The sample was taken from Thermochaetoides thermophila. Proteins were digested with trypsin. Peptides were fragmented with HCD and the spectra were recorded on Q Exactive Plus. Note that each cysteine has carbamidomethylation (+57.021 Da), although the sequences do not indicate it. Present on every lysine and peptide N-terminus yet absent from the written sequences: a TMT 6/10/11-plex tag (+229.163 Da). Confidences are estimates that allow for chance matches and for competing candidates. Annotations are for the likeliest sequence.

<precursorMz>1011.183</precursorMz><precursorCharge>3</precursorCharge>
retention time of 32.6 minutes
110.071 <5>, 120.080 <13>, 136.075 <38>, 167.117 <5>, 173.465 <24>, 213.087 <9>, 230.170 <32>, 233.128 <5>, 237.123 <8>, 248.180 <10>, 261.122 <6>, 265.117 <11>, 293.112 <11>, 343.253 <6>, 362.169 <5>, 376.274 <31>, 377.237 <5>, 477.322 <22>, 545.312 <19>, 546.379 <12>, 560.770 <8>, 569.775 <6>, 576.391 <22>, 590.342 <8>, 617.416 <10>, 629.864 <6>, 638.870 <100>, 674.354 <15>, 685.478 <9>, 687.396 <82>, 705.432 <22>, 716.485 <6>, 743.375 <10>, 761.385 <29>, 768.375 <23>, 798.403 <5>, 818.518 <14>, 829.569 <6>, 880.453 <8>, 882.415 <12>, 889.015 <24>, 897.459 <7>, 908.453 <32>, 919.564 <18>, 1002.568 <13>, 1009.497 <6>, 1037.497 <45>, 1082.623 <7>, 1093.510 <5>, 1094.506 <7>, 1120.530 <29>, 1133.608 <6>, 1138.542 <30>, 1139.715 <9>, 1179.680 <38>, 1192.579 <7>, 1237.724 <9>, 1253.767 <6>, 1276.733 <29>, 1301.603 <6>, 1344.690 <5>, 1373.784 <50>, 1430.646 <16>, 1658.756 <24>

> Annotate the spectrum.
y_1 +K = 376.274; y_2 +T = 477.322; y_3 +V = 576.391; y_4 +E = 705.432; y_5 +L = 818.518; y_6 +T = 919.564; y_7 +Y = 1082.623; y_8 +P = 1179.680; y_8++ = 590.342; y_9 +P = 1276.733; y_9++ = 638.870; y_10 +P = 1373.784; y_10++ = 687.396; b_1 +L = 343.253; b_3 +SD = 545.312; b_4 +E = 674.354; b_5 +S = 761.385; b_6 +F = 908.453; b_7 +E = 1037.497; b_8 +T = 1138.542; b_9 +Y = 1301.603; b_10 +E = 1430.646; b_12 +LD = 1658.756; y_9-H2O++ = 629.864; b_5-H2O = 743.375; b_8-H2O = 1120.530; a_6 = 880.453; a_7 = 1009.497; int(DP) = 213.087; int(PY-CO) = 233.128; int(TY-CO) = 237.123; int(PY) = 261.122; int(TY) = 265.117; int(YE) = 293.112; int(PYT) = 362.169; immonium F = 120.080; immonium Y = 136.075; tag ion = 230.170

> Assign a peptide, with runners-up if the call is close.
1) LSDESFETYELDPPPYTLEVTK - near certain, 99%

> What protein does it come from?
Pyruvate dehydrogenase E1 component subunit alpha, mitochondrial (CTHT_0069820, G0SHF3, Chaetomium thermophilum), residues 56 to 77.

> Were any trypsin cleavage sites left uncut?
Missed cleavages: none.